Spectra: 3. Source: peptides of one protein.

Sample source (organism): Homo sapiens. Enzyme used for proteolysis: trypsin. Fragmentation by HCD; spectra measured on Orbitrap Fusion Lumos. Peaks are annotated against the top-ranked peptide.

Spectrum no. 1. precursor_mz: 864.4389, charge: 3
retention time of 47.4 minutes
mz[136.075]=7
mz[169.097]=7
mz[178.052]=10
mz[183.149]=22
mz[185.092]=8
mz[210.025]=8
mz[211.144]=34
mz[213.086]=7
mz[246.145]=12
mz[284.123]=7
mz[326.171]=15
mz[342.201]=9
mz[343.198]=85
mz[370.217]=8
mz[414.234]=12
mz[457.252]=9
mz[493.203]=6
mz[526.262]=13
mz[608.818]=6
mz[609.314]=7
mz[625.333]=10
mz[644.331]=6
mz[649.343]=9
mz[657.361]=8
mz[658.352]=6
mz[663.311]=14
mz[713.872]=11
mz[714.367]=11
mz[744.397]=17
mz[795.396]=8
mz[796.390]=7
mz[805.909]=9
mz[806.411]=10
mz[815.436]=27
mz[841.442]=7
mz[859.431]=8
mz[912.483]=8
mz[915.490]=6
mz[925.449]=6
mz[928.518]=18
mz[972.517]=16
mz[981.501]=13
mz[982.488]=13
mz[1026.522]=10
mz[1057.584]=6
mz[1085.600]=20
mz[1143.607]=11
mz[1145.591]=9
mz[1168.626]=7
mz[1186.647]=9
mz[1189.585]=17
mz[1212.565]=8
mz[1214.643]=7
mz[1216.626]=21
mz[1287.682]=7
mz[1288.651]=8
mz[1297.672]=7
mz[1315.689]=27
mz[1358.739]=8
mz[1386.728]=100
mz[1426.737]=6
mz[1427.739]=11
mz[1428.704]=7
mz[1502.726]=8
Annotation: 370.217 y3 +SQK(+8.01), 457.252 y4 +S, 657.361 y6 +SL, 744.397 y7 +S, 815.436 y8 +A, 928.518 y9 +L, 1143.607 y11 +SQ, 1214.643 y12 +A, 1426.737 y14 +PD, 713.872 y14^2, 805.909 y16^2 +PS, 841.442 y17^2 +A, 526.262 b5, 625.333 b6 +V, 981.501 b10, 795.396 b8-H2O, 796.390 b8-NH3, 284.123 internal-PDA, 806.411 y16^2+i
Sequences that fit:
  TPNNVVSTPAPSPDASQLASSLSSQK(+8.01) | confident

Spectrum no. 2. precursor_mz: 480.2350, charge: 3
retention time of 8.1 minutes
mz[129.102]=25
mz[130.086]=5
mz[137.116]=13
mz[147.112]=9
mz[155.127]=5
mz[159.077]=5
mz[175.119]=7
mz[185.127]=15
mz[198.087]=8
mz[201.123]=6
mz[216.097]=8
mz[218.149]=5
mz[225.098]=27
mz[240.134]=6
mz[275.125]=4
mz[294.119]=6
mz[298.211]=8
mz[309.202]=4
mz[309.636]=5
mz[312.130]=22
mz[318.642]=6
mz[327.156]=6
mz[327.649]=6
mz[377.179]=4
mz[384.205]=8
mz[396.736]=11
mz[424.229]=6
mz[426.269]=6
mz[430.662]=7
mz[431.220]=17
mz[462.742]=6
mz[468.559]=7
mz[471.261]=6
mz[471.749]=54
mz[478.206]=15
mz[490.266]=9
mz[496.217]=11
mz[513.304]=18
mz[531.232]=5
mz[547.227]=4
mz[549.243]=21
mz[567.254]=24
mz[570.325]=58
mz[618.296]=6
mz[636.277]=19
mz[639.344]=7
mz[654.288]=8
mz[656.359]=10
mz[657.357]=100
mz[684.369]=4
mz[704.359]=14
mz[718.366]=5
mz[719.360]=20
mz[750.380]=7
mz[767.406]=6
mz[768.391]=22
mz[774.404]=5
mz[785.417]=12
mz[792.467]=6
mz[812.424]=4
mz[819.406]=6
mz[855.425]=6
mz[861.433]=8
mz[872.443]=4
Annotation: 185.127 y1 +R(+10.01), 298.211 y2 +L, 426.269 y3 +Q, 513.304 y4 +S, 570.325 y5 +G, 657.357 y6 +S, 785.417 y7 +Q, 872.443 y8 +S, 225.098 b2 +SH, 312.130 b3 +S, 496.217 b5 +PS, 567.254 b6 +A, 654.288 b7 +S, 327.649 b7^2, 639.344 y6-H2O, 767.406 y7-H2O, 768.391 y7-NH3, 384.205 y7-H2O^2, 855.425 y8-NH3, 294.119 b3-H2O, 478.206 b5-H2O, 549.243 b6-H2O, 275.125 b6-H2O^2, 636.277 b7-H2O, 318.642 b7-H2O^2, 159.077 internal-SA, 198.087 internal-SQ-H2O, 216.097 internal-SQ
Sequences that fit:
  SHSPSASQSGSQLR(+10.01) | confident

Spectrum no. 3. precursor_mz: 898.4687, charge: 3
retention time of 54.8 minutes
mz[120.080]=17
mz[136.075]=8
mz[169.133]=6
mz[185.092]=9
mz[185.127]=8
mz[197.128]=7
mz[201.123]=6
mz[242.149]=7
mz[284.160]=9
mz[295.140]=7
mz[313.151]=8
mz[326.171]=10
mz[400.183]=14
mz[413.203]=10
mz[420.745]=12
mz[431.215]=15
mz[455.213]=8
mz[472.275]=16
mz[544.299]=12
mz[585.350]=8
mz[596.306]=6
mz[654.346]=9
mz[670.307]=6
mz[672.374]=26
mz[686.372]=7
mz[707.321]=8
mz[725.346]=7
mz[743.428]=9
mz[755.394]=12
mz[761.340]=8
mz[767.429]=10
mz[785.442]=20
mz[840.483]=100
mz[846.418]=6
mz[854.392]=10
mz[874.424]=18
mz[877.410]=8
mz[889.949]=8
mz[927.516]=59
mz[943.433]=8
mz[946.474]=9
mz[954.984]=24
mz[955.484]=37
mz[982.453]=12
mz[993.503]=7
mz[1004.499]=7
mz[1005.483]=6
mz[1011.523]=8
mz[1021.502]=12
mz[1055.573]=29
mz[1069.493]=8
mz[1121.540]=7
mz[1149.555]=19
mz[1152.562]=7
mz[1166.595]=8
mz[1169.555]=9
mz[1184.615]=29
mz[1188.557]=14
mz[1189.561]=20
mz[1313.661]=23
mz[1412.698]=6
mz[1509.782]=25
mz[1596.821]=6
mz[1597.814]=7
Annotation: 185.127 y1 +R(+10.01), 472.275 y4 +SSL, 743.428 y7 +ASL, 840.483 y8 +P, 420.745 y8^2, 927.516 y9 +S, 1055.573 y10 +Q, 1313.661 y12 +EE, 755.394 y14^2 +PV, 1596.821 y15 +S, 954.984 y18^2 +PSQ, 1011.523 y19^2 +L, 201.123 b2 +VT, 431.215 b4 +TE, 544.299 b5 +I, 785.442 b7 +QL, 1184.615 b11, 1509.782 b14 +PVE, 946.474 y18-NH3^2, 284.160 b3-H2O, 413.203 b4-H2O, 654.346 b6-H2O, 767.429 b7-H2O, 169.133 internal-PV-CO, 185.092 internal-PS, 197.128 internal-PV, 242.149 internal-IQ, 295.140 internal-PSQ-H2O, 313.151 internal-PSQ, 326.171 internal-PVE, 400.183 internal-PSQS, 455.213 internal-PVEE, 596.306 internal-PSQSPV, 670.307 internal-PVEEQS, 955.484 y18^2+i, 1597.814 y15+i
Sequences that fit:
  VTTEIQLPSQSPVEEQSPASLSSLR(+10.01) | confident

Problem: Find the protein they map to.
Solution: LIM domain only protein 7 (LMO7, Q8WWI1).